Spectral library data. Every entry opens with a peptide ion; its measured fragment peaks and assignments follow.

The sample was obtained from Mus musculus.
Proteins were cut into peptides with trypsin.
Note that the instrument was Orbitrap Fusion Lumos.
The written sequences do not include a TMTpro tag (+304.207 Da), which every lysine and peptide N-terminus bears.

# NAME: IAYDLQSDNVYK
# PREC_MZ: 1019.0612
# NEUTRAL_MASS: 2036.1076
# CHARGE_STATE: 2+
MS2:
112.776, 2; 114.996, 1; 116.975, 2; 123.352, 2; 136.076, 2 imm(Y)
146.686, 2; 148.284, 2; 149.199, 2; 149.208, 4; 149.227, 3
155.603, 2; 157.215, 2; 173.149, 4; 175.119, 3; 176.159, 3
177.982, 2; 179.170, 3; 199.016, 2; 230.170, 38; 242.149, 4 internal-LQ
304.230, 6; 305.214, 60 tag ion; 310.176, 3; 323.057, 3; 350.134, 9 internal-AYD
357.175, 3 internal-DLQ; 388.286, 13; 388.986, 3; 390.302, 48 a1; 406.261, 7
417.177, 2; 418.298, 100 b1; 433.270, 3; 435.225, 3; 451.319, 67 y1
453.244, 4; 489.335, 52 b2; 519.344, 7; 527.210, 4; 550.088, 3
614.381, 66 y2; 624.401, 9 a3; 652.398, 26 b3; 669.423, 3; 681.404, 14
713.451, 14 y3; 721.394, 3; 739.433, 4 a4; 767.424, 78 b4; 818.138, 3
827.492, 27 y4; 852.513, 4 a5; 858.431, 6; 859.507, 4; 880.509, 21 b5
887.497, 3; 897.533, 6; 942.516, 7 y5; 980.563, 5; 988.034, 4
1007.451, 4; 1008.566, 23 b6; 1029.551, 20 y6; 1056.506, 4; 1078.583, 3
1096.603, 7; 1140.589, 6 y7-17; 1157.612, 8 y7; 1210.621, 18 b8; 1270.688, 7 y8
1271.689, 15; 1303.271, 3; 1307.652, 4 b9-17; 1324.664, 13 b9; 1385.724, 3 y9
1386.723, 7; 1396.742, 5; 1424.735, 21; 1549.782, 6; 1587.798, 10
1603.789, 5; 1620.818, 10; 1733.895, 4; 1808.945, 8; 1846.952, 3
1860.959, 5; 1864.978, 4; 1876.990, 5; 1877.975, 19; 1879.988, 9
$$$$
Conf.: firm